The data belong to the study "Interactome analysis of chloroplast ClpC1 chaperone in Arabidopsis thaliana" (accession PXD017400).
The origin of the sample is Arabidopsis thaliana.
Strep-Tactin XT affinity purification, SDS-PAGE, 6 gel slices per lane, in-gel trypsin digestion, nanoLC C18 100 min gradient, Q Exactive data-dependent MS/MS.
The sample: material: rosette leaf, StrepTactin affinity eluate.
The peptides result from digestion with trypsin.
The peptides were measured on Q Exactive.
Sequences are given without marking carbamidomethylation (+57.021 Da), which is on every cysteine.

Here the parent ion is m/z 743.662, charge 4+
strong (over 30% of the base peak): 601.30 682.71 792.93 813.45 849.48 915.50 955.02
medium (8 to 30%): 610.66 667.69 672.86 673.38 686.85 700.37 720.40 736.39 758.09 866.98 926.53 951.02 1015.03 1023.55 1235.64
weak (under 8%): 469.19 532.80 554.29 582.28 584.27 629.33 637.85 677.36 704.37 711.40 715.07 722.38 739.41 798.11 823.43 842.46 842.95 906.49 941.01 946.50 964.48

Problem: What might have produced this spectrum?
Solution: [Gln->pyro-Glu]-QLEDLQIQRQHVIIPNHILVPEAER
Posterior probability: 99%
Close rivals: n/a

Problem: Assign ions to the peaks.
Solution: 601.30 -> y5, 700.37 -> y6, 813.45 -> y7, 926.53 -> y8, 637.85 -> y11++, 469.19 -> b4, 582.28 -> b5, 823.43 -> b7, 554.29 -> b9++, 1235.64 -> b10, 686.85 -> b11++, 736.39 -> b12++, 792.93 -> b13++, 849.48 -> b14++, 955.02 -> b16++, 1023.55 -> b17++, 682.71 -> b17+++, 720.40 -> b18+++, 758.09 -> b19+++, 584.27 -> y5-NH3, 629.33 -> y11-NH3++, 946.50 -> b16-NH3++, 1015.03 -> b17-NH3++, 739.41 -> p-NH3++++

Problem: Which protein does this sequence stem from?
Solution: Flocculation protein (DUF1296) (At3g07660, Q0WUY5), residues 358 to 382 (shared; other genes: 3).

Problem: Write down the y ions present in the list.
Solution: y5, y6, y7, y8 and y11.

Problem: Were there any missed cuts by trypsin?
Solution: 1 in total, after R9.

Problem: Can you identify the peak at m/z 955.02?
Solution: The ion observed at m/z 955.02 is b16++. It represents the first 16 residues (QLEDLQIQRQHVIIPN), charge 2+.